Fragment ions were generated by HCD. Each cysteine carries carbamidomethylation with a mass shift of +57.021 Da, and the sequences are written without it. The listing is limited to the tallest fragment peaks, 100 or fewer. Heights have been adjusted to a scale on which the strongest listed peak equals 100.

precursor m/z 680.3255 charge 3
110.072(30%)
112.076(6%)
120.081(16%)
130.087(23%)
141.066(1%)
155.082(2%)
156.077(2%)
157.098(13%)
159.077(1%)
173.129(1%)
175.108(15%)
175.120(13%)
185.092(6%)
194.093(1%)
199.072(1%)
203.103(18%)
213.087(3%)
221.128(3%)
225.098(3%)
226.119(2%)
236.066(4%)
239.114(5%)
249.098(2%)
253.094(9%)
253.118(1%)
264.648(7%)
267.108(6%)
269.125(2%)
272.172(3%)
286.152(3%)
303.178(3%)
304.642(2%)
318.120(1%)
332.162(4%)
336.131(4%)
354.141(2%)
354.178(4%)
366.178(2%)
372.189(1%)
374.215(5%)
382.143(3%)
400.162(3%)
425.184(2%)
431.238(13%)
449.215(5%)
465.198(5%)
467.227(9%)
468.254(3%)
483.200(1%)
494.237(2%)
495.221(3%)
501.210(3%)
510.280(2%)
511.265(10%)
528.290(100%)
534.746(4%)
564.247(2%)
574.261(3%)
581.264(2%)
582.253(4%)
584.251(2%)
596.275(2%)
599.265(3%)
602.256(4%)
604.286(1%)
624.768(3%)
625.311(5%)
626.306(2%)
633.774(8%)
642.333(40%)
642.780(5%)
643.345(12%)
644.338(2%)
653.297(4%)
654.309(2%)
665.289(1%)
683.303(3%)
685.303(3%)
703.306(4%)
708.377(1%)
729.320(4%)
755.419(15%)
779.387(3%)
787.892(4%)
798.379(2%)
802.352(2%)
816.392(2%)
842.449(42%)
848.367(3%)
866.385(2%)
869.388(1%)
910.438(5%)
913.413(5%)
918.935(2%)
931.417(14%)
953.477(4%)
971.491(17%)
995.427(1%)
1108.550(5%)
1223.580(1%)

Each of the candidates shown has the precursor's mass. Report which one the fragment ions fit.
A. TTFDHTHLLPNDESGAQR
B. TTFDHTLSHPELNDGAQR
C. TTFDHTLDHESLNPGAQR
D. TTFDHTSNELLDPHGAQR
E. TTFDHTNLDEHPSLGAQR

C; TTFDHTLDHESLNPGAQR. Number of matched b and y ions: 10 for A, 12 for B, 23 for C, 11 for D and 10 for E.

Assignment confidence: very high, 99%
Annotated peaks:
y5	528.290
y8	842.449
y6	642.333
immonium H	110.072
b2	203.103
y9	971.491
immonium F	120.081
y7	755.419
a2	175.108
b8	931.417
y1	175.120
y4	431.238
y5-NH3	511.265
internal DH	253.094
internal DHTL	467.227
b11-H2O(2+)	633.774
y5(2+)	264.648
b2-H2O	185.092
internal HE	267.108
y3	374.215
y6-NH3	625.311
b11(2+)	642.780
y10	1108.550
b8-H2O	913.413
b4	465.198
internal HT	239.114
b3-H2O	332.162
internal PGAQ	354.178
b6	703.306
b5	602.256
internal DHT-H2O	336.131
b9(2+)	534.746
y9-H2O	953.477
y14(2+)	787.892
internal FDH	400.162
b10(2+)	599.265
y2-NH3	286.152
y2	303.178
b6-H2O	685.303
internal LDHE	495.221
a5	574.261
internal TFDH	501.210
internal DH-CO	225.098
b7-H2O	798.379
internal LDH	366.178
y16(2+)	918.935
internal HE-H2O	249.098
internal PGA	226.119
internal PG	155.082
b7	816.392
internal NPG	269.125
b5-H2O	584.251
internal DHT	354.141
y11	1223.580